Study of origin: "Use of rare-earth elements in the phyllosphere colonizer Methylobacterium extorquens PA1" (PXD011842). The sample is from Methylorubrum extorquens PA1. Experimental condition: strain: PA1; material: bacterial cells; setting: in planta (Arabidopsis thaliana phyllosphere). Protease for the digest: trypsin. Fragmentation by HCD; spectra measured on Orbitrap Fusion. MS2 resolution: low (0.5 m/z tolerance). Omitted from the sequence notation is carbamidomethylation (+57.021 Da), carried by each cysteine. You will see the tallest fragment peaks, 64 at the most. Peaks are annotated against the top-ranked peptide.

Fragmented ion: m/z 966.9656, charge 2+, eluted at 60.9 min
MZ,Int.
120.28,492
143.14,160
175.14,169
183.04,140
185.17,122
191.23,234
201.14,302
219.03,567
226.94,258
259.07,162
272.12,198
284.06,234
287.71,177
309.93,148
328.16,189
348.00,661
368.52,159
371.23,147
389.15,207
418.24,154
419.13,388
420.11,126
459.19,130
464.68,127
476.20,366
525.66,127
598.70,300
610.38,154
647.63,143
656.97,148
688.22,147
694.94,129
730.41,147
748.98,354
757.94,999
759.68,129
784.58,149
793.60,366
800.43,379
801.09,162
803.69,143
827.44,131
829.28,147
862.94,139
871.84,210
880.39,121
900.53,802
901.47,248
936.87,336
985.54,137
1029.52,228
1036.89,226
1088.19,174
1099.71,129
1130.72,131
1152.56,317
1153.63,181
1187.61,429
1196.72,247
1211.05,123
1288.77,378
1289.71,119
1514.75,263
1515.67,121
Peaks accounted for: 175.14 = y1; 389.15 = y3; 476.20 = y4; 900.53 = y8; 1029.52 = y9; 1130.72 = y10; 1187.61 = y11; 1288.77 = y12; 1514.75 = y14; 757.94 = y14++; 793.60 = y15++; 219.03 = b2; 348.00 = b3; 419.13 = b4; 272.12 = y2-H2O; 371.23 = y3-H2O; 459.19 = y4-NH3; 748.98 = y14-H2O++; 784.58 = y15-H2O++; 201.14 = b2-H2O; 191.23 = a2; 420.11 = b4 isotope; 901.47 = y8 isotope; 1289.71 = y12 isotope; 1515.67 = y14 isotope
What it could be:
* FAEAPETGTEPDLVSVDR, confident
Modifications: none
Theoretical neutral mass: 1931.9113 Da
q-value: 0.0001
Precursor neutral mass: 1931.917 Da